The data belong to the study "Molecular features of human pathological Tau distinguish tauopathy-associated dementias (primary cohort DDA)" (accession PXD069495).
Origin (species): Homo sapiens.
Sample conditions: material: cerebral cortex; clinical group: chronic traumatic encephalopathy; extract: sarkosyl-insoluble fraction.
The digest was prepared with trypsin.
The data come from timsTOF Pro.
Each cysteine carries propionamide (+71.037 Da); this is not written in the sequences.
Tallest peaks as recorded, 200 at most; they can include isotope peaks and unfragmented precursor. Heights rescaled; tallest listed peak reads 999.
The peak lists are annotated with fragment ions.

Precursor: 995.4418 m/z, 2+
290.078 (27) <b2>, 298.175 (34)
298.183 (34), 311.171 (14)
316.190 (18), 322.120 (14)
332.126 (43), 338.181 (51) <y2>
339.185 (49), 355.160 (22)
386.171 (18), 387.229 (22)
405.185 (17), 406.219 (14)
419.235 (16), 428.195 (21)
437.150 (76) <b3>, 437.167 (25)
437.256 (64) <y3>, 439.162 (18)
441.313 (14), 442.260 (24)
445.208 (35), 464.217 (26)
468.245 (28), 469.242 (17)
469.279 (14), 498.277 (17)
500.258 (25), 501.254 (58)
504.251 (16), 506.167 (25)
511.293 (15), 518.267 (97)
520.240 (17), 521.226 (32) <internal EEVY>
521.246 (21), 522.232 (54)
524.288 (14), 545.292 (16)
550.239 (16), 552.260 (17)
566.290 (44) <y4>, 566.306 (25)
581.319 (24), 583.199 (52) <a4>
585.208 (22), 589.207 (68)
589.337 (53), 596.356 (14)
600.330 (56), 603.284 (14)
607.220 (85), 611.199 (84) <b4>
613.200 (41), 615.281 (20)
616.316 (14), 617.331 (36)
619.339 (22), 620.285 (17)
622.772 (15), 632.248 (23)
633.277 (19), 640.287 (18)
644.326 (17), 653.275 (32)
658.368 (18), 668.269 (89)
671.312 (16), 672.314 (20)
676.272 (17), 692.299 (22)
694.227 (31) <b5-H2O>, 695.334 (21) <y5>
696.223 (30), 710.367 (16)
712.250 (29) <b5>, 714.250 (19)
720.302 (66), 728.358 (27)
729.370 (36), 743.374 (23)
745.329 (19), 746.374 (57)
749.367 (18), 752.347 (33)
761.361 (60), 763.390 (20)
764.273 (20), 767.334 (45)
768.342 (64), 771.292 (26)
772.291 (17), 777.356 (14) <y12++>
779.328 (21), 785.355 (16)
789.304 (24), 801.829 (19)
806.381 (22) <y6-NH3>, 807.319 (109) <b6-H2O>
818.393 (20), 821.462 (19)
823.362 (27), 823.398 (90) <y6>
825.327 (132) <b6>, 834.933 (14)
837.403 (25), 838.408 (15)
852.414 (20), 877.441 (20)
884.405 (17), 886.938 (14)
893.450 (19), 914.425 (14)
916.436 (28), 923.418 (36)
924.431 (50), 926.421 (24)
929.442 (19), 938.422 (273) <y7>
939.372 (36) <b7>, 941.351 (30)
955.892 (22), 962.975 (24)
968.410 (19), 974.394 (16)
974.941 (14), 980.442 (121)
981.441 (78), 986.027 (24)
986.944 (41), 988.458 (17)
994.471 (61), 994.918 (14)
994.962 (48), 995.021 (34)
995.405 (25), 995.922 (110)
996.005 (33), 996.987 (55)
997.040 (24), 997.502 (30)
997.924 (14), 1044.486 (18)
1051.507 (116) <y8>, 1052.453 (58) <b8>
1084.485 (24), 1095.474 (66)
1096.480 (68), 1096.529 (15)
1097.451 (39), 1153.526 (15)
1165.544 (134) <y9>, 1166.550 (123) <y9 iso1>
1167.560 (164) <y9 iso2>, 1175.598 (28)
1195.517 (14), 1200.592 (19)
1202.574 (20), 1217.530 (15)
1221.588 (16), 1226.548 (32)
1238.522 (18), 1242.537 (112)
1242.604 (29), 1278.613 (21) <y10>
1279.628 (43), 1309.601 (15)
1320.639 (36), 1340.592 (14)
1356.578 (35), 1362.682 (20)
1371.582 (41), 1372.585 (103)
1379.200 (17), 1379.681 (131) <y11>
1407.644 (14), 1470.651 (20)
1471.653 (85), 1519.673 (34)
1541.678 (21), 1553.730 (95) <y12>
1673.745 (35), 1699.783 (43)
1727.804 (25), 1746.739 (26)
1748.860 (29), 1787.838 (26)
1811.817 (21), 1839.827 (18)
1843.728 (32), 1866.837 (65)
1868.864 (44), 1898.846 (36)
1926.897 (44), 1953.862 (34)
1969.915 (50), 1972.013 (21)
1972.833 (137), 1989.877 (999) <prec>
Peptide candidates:
1) DCFCTINLDQEEVYR, 99%
Mods: only the fixed ones
Molecular formula: C84H128N22O30S2
Precursor error: +4.1 ppm
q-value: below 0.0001
Protein match: Ras GTPase-activating protein 2 (RASA2, Q15283)
Measured neutral mass: 1988.869 Da